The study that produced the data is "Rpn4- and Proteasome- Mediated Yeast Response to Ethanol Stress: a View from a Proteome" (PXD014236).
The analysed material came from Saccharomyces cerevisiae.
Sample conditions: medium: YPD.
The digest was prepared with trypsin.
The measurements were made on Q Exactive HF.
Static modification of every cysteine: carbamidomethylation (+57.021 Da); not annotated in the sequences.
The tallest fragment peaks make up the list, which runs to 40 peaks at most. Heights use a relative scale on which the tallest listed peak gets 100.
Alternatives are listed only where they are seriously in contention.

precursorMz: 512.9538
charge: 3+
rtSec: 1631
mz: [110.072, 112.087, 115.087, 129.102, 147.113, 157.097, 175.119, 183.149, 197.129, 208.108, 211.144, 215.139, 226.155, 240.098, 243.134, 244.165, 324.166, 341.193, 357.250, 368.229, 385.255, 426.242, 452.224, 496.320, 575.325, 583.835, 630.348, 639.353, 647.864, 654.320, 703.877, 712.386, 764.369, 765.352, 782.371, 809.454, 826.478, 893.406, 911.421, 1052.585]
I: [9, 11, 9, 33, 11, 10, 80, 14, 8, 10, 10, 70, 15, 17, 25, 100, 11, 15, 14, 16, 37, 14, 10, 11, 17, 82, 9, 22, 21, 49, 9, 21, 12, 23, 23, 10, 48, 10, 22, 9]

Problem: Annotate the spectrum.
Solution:
y1	175.12
y3	385.26
y7	826.48
y10²⁺	583.84
y11²⁺	647.86
y12²⁺	712.39
b2	243.13
y3-NH3	368.23
y4-NH3	496.32
y7-NH3	809.45
y9-NH3	1052.59
y10-NH3²⁺	575.33
y11-NH3²⁺	639.35
y12-NH3²⁺	703.88
a2	215.14
internal-PL-CO	183.15
internal-PL	211.14
internal-KP	226.16
internal-PSR	341.19
internal-PSRPTD	654.32
immonium R-NH3	112.09

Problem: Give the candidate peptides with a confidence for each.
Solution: IEQPSRPTDKPLR - 99%